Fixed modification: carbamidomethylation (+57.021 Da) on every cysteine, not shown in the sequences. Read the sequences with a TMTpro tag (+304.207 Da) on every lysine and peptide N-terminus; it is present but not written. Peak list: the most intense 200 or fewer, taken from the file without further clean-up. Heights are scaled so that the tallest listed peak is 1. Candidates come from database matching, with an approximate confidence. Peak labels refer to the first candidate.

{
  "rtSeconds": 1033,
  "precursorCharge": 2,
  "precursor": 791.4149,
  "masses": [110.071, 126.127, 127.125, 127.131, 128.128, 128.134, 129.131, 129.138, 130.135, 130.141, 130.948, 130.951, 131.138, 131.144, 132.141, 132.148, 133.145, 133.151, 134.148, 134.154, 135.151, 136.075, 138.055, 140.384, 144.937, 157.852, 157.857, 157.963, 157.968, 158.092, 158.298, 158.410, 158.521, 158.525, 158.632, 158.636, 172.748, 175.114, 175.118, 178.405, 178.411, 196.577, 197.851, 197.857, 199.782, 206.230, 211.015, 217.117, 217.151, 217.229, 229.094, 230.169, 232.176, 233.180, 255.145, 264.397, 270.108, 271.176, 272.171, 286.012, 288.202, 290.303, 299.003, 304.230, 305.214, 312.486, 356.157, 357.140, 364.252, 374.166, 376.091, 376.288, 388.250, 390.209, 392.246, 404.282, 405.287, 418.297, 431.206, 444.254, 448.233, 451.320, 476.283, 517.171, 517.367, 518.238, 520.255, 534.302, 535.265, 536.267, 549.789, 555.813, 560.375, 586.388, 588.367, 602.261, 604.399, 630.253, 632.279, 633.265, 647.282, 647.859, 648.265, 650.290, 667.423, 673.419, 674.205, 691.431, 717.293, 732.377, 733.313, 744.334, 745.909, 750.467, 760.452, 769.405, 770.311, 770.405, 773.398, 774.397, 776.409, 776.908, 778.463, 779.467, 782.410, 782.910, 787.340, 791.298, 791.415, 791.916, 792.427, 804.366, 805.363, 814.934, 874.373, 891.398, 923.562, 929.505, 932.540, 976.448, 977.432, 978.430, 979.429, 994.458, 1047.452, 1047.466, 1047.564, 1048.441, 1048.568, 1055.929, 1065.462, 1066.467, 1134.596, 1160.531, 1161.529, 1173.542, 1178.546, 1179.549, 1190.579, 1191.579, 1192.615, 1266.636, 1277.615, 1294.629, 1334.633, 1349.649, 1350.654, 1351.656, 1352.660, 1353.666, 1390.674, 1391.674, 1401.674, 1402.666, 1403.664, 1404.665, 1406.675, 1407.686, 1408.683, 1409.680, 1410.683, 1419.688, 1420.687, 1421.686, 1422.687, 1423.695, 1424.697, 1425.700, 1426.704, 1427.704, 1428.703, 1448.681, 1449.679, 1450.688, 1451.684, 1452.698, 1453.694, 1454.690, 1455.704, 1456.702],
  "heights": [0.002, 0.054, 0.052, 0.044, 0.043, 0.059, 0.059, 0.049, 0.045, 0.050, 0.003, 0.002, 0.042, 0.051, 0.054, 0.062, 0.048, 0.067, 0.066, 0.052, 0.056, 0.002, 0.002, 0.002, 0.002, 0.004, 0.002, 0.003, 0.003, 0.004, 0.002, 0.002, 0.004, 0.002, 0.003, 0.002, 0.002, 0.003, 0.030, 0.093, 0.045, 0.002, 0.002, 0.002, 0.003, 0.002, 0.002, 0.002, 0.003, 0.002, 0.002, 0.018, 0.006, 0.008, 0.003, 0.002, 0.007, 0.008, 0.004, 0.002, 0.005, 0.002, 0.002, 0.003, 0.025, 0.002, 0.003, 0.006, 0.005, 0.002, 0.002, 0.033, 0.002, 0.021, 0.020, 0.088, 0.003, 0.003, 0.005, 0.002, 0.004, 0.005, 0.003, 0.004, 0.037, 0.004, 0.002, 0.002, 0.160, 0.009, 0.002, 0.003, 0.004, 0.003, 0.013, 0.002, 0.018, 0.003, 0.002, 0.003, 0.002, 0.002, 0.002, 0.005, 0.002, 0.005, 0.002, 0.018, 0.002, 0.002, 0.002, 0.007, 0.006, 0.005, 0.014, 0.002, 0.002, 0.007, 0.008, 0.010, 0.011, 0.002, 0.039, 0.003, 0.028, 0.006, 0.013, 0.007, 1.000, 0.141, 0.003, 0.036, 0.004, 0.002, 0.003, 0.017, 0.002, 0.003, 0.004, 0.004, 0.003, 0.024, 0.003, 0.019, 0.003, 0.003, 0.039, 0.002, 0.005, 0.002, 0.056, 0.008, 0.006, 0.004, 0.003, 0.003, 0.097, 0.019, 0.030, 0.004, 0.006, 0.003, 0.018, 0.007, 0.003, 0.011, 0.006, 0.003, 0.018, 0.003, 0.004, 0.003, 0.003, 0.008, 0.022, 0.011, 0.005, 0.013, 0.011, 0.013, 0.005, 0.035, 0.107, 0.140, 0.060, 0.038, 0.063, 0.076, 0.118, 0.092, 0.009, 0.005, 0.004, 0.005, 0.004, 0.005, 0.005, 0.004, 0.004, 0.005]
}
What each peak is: y1 175.118, y2 288.202, y3 448.233, y4 535.265, y5 650.290, y7 804.366, y8 891.398, y9 978.430, y10 1065.462, y11 1178.546, b1 404.282, b2 517.367, b3 604.399, b4 691.431, b5 778.463, b7 932.540, b8 1047.564, b9 1134.596, b10 1294.629, y1-NH3 158.092, y2-NH3 271.176, y3-NH3 431.206, y4-NH3 518.238, y5-H2O 632.279, y5-NH3 633.265, y7-NH3 787.340, y8-NH3 874.373, y10-H2O 1047.452, y10-NH3 1048.441, y11-H2O 1160.531, b3-H2O 586.388, b4-H2O 673.419, b5-H2O 760.452, a1 376.288, a5 750.467, a10 1266.636, precursor-H2O++ 782.410, precursor++ 791.415, internal PGD 270.108, internal SPGD 357.140, internal PGDSC 517.171, internal PGDSCL 630.253, tag ion 305.214, reporter 126.127, reporter 127.125, reporter 127.131, reporter 128.128, reporter 128.134, reporter 129.131, reporter 129.138, reporter 130.135, reporter 130.141, reporter 131.138, reporter 131.144, reporter 132.141, reporter 132.148, reporter 133.145, reporter 133.151, reporter 134.148, reporter 134.154, reporter 135.151, b1 iso1 405.287, y4 iso1 536.267, b5 iso1 779.467, precursor-H2O++ iso1 782.910, precursor++ iso1 791.916, y7 iso1 805.363, y9 iso1 979.429, b8 iso1 1048.568, y10 iso1 1066.467, y11-H2O iso1 1161.529, y11 iso1 1179.549
Ranking:
1. VLSSSPGDSCLR (confidence 0.99)
Modifications: only the fixed ones | Chemical formula: C59[13C]7H113N17[15N]2O23S | Calculated mass: 1580.8153 Da | Precursor error: -0.0 ppm | Share of listed intensity explained: 68% | Cleavages seen: 10 of 11 | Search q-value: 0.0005 | Source protein: Pumilio homolog 1 (PUM1, Q14671) | Residues: 225-236 | Organism: Homo sapiens | Observed mass: 1580.815 Da | Termini: one end was not made by the enzyme

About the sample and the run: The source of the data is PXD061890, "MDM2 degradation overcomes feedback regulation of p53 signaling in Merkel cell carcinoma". This one is from Homo sapiens. Protein digestion was performed with trypsin. Which instrument and fragmentation? Orbitrap Fusion Lumos and HCD.